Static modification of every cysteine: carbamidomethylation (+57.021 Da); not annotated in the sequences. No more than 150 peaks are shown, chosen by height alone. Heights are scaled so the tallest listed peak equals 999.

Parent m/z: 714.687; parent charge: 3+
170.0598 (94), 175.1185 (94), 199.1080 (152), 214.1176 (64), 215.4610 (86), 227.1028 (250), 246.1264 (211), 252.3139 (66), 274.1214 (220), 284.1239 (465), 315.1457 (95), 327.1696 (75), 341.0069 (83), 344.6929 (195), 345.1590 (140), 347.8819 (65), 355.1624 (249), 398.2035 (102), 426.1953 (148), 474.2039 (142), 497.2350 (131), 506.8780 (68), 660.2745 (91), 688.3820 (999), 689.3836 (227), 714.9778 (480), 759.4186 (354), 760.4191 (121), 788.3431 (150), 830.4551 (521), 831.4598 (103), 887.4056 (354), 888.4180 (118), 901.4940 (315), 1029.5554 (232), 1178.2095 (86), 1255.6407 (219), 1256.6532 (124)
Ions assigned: 175.1185 [y1], 688.3820 [y6], 344.6929 [y6^2], 759.4186 [y7], 830.4551 [y8], 901.4940 [y9], 1029.5554 [y11], 1255.6407 [y13], 274.1214 [b2], 345.1590 [b3], 474.2039 [b4], 660.2745 [b5], 788.3431 [b6], 887.4056 [b7], 246.1264 [a2], 199.1080 [int. PE-CO], 214.1176 [int. AAA], 227.1028 [int. PE], 284.1239 [int. PEG], 315.1457 [int. WQ], 355.1624 [int. PEGA], 426.1953 [int. PEGAA], 497.2350 [int. PEGAAA], 689.3836 [y6 13C], 760.4191 [y7 13C], 831.4598 [y8 13C], 1256.6532 [y13 13C]
Suggested sequence: CLAEWQVPEGAAAAPATLMR
Conf.: 99%
PTMs: only the fixed ones | Formula: C93H148N26O28S2 | Theoretical neutral mass: 2141.0398 Da | Intensity explained: 83% | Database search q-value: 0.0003 | Measured neutral mass: 2141.039 Da | Order taken from the database: C1-L2, P8-E9, G10-A11, P15-M19

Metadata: Sample source (organism): Chlamydomonas reinhardtii. Proteins were proteolysed with trypsin. MS used: Q Exactive.